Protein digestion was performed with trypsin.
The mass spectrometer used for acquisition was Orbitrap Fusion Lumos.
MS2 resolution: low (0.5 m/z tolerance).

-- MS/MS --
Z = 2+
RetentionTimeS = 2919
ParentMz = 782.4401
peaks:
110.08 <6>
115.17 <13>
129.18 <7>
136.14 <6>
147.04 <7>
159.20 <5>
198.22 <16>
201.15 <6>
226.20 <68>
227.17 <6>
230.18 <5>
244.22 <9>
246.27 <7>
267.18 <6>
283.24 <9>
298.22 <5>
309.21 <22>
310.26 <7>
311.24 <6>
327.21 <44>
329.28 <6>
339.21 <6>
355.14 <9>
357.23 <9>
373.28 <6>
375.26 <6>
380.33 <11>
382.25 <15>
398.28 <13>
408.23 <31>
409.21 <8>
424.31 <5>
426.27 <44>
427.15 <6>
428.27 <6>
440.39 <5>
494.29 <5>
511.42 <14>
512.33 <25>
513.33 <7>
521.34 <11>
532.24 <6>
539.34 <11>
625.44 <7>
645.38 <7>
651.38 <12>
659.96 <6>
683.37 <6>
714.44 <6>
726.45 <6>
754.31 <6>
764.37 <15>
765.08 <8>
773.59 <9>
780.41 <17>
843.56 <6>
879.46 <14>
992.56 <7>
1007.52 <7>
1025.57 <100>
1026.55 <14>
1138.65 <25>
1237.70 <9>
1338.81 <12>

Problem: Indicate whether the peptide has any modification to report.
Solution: None.

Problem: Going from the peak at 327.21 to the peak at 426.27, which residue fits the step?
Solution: Difference 99.06, in line with valine (V) (residue mass 99.07).

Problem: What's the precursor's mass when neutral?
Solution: 1562.866 Da [(m/z − 1.00728) × 2].

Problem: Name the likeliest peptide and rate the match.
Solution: PQTVLPTTTLHEVK [0.99]

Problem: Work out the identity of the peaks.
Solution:
110.08 → H immonium
129.18 → y1-H2O
147.04 → y1
198.22 → a2
226.20 → b2
246.27 → y2
309.21 → b3-H2O
327.21 → b3
357.23 → y3-H2O
375.26 → y3
398.28 → a4
408.23 → b4-H2O
426.27 → b4
427.15 → b4 iso1
494.29 → y4-H2O
511.42 → a5
512.33 → y4
521.34 → b5-H2O
539.34 → b5
625.44 → y5
726.45 → y6
773.59 → precursor-H2O²⁺
1007.52 → y9-H2O
1025.57 → y9
1026.55 → y9 iso1
1138.65 → y10
1237.70 → y11
1338.81 → y12

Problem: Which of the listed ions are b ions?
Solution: b2, b3, b4 and b5.